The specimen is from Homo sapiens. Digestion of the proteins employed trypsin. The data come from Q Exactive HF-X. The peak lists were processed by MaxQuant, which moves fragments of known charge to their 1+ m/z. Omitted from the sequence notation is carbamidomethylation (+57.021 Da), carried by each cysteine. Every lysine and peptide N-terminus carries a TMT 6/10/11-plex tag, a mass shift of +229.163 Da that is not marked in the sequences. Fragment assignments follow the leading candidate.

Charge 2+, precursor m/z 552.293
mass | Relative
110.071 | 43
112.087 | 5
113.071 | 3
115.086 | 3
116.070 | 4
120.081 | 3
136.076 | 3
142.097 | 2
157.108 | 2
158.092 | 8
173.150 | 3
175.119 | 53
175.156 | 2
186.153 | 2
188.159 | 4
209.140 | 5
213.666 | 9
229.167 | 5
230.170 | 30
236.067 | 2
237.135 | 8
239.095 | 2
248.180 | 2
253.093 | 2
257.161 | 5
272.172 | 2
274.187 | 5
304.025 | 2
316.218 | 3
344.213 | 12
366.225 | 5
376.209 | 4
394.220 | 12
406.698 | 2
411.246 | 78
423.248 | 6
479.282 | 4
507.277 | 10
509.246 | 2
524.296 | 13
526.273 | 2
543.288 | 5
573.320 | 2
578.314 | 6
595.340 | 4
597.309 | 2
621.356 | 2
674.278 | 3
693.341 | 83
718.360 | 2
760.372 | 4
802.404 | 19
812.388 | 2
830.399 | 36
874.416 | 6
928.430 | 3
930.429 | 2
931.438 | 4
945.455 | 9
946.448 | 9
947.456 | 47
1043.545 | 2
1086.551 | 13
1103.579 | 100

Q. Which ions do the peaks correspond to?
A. 110.071 imm H, 112.087 imm R-NH3, 136.076 imm Y, 157.108 y1-H2O+, 158.092 y1-NH3+, 175.119 y1+, 209.140 internal HV-CO, 230.170 whole tag, 237.135 internal HV, 253.093 internal DH, 257.161 y2-NH3+, 274.187 y2+, 316.218 a1+, 344.213 b1+, 394.220 y3-NH3+, 406.698 b5-H2O++, 411.246 y3+, 479.282 a2+, 507.277 b2+, 509.246 y4-NH3+, 526.273 y4+, 543.288 p-H2O++, 578.314 b3+, 597.309 y5+, 693.341 b4+, 760.372 y6+, 802.404 a5+, 812.388 b5-H2O+, 830.399 b5+, 1103.579 p+

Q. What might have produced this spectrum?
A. NYADHVR
How sure: almost certain

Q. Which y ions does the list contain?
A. y1, y2, y3, y4, y5 and y6.

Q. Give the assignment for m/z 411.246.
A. That peak, m/z 411.246, is y3+: the last 3 residues (HVR), charge 1+.